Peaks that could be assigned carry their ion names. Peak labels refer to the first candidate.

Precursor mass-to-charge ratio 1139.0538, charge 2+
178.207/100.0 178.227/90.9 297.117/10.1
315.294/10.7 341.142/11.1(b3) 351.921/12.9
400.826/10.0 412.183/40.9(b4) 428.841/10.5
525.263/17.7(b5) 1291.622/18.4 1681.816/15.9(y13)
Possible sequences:
1. [Gln->pyro-Glu]-QTQALADQFEDK[GG]TTSVLER (0.60)
Precursor neutral mass: 2276.093 Da

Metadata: Sample organism: Homo sapiens. Proteolysis was carried out with trypsin. Acquisition: HCD on Orbitrap Fusion Lumos.